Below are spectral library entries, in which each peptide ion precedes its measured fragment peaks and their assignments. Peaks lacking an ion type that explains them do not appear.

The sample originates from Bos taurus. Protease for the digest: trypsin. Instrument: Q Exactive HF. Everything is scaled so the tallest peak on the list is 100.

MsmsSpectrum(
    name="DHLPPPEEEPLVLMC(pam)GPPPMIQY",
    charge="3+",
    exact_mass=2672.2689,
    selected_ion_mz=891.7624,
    mz=[211.14, 242.15, 253.09, 292.13, 293.11, 310.14, 310.21, 356.15, 366.18, 421.20, 423.21, 439.24, 522.74, 536.29, 550.25, 560.28, 571.26, 582.24, 627.80, 651.31, 664.35, 668.33, 677.34, 679.29, 733.88, 748.36, 786.38, 799.40, 845.42, 902.44, 915.42, 1026.46, 1044.46, 1076.49, 1254.60, 1353.66, 1466.75, 1597.81, 1828.86],
    height=[36, 34, 34, 100, 68, 46, 24, 12, 50, 18, 39, 18, 15, 37, 24, 16, 43, 19, 46, 12, 33, 12, 69, 69, 37, 48, 13, 13, 99, 38, 30, 13, 75, 13, 38, 37, 27, 18, 17],
    ann=["int. LP", "int. IQ", "b2", "y2-18", "y2-17", "y2", "int. PLV", "int. PEE", "b3", "int. PPPE", "int. PPPM", "int. PPMI", "b9(2+)", "int. PPPMI", "int. PPPEE", "b5", "b10(2+)", "int. PPEEE", "b11(2+)", "y5", "int. PPPMIQ", "b12-18(2+)", "b12(2+)", "int. PPPEEE", "b13(2+)", "y6", "b7", "b14(2+)", "y7", "y8", "b8", "b9-18", "b9", "y9", "b11", "b12", "b13", "b14", "b16"]
)
Posterior probability: 99%

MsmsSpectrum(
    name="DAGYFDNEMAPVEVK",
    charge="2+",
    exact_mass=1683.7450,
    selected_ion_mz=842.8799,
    mz=[120.08, 129.10, 136.08, 147.11, 159.08, 187.07, 244.09, 246.18, 326.17, 357.21, 375.22, 379.16, 407.16, 425.24, 571.34, 642.38, 773.42, 902.46, 912.33, 1016.50, 1131.53, 1278.60],
    height=[29, 10, 84, 22, 15, 24, 80, 19, 23, 13, 18, 35, 24, 18, 100, 43, 34, 14, 11, 31, 47, 45],
    ann=["imm(F)", "y1-18", "imm(Y)", "y1", "a2", "b2", "b3", "y2", "int. PVE", "y3-18", "y3", "a4", "b4", "int. PVEV", "y5", "y6", "y7", "y8", "b8", "y9", "y10", "y11"]
)
Posterior probability: 99%

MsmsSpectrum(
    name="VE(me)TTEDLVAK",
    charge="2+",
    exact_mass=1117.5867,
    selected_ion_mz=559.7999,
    mz=[84.04, 84.08, 86.10, 102.05, 129.10, 130.09, 147.11, 201.12, 215.14, 218.15, 243.13, 317.22, 344.18, 346.12, 430.30, 447.17, 459.21, 501.26, 545.33, 656.37, 674.37, 775.42, 876.46, 1019.52],
    height=[11, 11, 31, 4, 13, 8, 14, 4, 100, 11, 44, 8, 5, 3, 7, 4, 4, 7, 8, 5, 7, 15, 41, 4],
    ann=["imm(E-18)", "imm(K-17)", "imm(L/I)", "imm(E)", "y1-18", "y1-17", "y1", "y2-17", "a2", "y2", "b2", "y3", "b3", "int. TED", "y4", "int. TTED", "int. TEDL", "y9-18(2+)", "y5", "y6-18", "y6", "y7", "y8", "y9"]
)
Posterior probability: 90%